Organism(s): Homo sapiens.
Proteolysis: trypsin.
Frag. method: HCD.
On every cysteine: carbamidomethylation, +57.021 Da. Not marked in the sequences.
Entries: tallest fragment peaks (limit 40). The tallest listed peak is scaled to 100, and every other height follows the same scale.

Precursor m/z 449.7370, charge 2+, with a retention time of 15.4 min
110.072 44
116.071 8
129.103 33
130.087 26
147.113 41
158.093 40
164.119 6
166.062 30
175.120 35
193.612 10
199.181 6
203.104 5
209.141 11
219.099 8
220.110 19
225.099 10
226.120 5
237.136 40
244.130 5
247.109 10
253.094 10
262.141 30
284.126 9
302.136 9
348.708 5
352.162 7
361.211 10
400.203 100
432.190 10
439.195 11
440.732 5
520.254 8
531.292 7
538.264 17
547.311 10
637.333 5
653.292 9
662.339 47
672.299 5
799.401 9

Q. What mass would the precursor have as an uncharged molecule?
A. 897.459 Da. Working: subtract the proton mass 1.00728 from the m/z, then multiply by 2.

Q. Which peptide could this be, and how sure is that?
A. VHDSVVDK (prob. 99%)

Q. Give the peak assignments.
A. 110.072 [Imm-H] | 129.103 [y1-18] | 130.087 [y1-17] | 147.113 [y1] | 209.141 [a2] | 225.099 [internal-HD-28] | 237.136 [b2] | 244.130 [y2-18] | 253.094 [internal-HD] | 262.141 [y2] | 284.126 [internal-DSV-18] | 302.136 [internal-DSV] | 352.162 [b3] | 361.211 [y3] | 400.203 [y7^2] | 439.195 [b4] | 440.732 [precursor-18^2] | 520.254 [b5-18] | 538.264 [b5] | 547.311 [y5] | 637.333 [b6] | 662.339 [y6] | 799.401 [y7]

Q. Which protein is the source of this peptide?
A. Transcobalamin-2 (TCN2, P20062), residues 171 to 178.